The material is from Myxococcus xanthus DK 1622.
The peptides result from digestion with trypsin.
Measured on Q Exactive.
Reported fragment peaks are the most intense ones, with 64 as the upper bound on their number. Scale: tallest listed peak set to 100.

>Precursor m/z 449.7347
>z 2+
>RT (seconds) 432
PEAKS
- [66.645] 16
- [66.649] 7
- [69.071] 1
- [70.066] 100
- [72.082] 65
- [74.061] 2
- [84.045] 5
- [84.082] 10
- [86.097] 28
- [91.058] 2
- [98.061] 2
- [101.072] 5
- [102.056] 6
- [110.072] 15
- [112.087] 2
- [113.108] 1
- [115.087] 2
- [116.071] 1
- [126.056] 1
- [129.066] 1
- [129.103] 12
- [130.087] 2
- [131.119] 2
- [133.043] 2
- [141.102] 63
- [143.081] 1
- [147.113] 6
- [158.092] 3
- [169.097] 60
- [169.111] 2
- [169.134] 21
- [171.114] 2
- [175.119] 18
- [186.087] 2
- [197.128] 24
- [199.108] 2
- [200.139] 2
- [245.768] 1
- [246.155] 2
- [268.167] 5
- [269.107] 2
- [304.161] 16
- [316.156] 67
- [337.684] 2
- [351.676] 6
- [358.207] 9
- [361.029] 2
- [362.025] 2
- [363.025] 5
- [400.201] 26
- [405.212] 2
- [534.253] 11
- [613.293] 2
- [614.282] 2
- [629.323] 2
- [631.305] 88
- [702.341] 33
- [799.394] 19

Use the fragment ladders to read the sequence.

Given a precursor m/z of 449.7347 and a charge of 2+, the neutral mass equals 897.455 Da.

Stepping through the y ions from the C-terminus, beginning from water plus a proton (19.018):
y1 175.119: +156.101 = R
y2 304.161: +129.042 = E
y4 534.253: +230.092 = possibly E + T, or M + V (order not shown)
y5 631.305: +97.052 = P
y6 702.341: +71.036 = A
y7 799.394: +97.053 = P
Delta (MH+ - last y): 99.07 = V

b series | from N-terminus | start H+ (1.007):
b2 197.128: +196.121 = possibly P + V (order not shown)
b3 268.167: +71.039 = A

Result: VPAP{230.092}ER, incomplete where a mass is shown.

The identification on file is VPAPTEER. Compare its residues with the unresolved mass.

TE accounts for the 230.092 gap (calc. 230.090).
The whole peptide comes to 897.456 Da, against 897.455 measured.

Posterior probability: 0.99
Peak labels: 70.066 imm. P, 72.082 imm. V, 74.061 imm. T, 84.045 imm. E-18, 102.056 imm. E, 112.087 imm. R-17, 141.102 int(PA-28), 158.092 y1-17, 169.097 int(PA), 169.134 a2, 171.114 int(PT-28), 175.119 y1, 197.128 b2, 199.108 int(PT), 268.167 b3, 304.161 y2, 316.156 y5(2+), 351.676 y6(2+), 400.201 y7(2+), 534.253 y4, 613.293 y5-18, 614.282 y5-17, 631.305 y5, 702.341 y6, 799.394 y7